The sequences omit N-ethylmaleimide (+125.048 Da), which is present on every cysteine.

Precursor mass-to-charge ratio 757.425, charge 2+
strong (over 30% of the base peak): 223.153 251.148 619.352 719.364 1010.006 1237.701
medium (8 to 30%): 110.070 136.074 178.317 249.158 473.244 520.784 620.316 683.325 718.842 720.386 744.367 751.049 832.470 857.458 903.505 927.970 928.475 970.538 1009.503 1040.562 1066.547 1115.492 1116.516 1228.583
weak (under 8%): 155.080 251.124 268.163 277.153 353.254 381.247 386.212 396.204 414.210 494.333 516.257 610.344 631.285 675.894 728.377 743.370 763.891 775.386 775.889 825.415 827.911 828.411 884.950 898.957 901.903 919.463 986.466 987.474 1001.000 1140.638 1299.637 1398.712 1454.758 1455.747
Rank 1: YLPGLLLLDHTMK, 99%
Modifications: none
Bond coverage: 8 of 12
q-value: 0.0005
Annotation:
516.257	y4
631.285	y5
744.367	y6
857.458	y7
970.538	y8
1140.638	y10
1237.701	y11
619.352	y11^2+
675.894	y12^2+
277.153	b2
610.344	y11-H2O^2+
249.158	a2
268.163	int. LPG
381.247	int. LPGL
494.333	int. PGLLL
110.070	H immonium
136.074	Y immonium
Likely interfering peptide: HLYSLEAGDEIHALVFSPNR [z=3] - b2 251.148, y3 386.212, b3 414.210, y4 473.244, y5 620.316, b6 743.370, y7 832.470, y8 903.505, y9 1040.562, b10 1115.492, b11 1228.583

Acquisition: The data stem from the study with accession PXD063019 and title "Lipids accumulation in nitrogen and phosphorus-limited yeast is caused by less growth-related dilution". The study's record names Yarrowia lipolytica and Rhodotorula toruloides. Digestion of the proteins employed trypsin. Fragmented using HCD.